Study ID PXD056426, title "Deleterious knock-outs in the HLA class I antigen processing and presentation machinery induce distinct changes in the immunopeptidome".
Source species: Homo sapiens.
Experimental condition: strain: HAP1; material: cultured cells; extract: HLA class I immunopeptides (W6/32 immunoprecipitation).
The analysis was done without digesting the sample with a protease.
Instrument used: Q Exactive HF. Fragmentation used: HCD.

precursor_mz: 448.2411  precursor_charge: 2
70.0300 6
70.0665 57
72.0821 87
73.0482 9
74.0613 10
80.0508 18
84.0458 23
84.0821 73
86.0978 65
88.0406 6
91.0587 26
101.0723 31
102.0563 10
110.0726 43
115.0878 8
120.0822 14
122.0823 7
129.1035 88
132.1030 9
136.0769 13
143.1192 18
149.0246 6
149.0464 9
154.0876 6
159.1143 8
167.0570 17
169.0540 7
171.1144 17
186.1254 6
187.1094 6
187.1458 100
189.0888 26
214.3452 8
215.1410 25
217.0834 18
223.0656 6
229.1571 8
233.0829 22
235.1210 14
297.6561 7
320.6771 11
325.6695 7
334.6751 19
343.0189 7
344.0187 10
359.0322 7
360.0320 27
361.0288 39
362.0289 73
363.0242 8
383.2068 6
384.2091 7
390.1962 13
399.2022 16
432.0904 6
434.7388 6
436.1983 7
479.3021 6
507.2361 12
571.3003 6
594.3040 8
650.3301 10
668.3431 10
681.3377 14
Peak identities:
a2	187.15
immonium V	72.08
immonium L/I	86.10
immonium P	70.07
immonium H	110.07
b2	215.14
y7	681.34
b6	650.33
a1	74.06
y6	594.30
internal SPNH	436.20
y6++	297.66
b6++	325.67
y4	383.21
Candidate: TLSPNHAGV, probability 99%
PTMs: none | Matched intensity: 35% | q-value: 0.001 | Protein's organism: Homo sapiens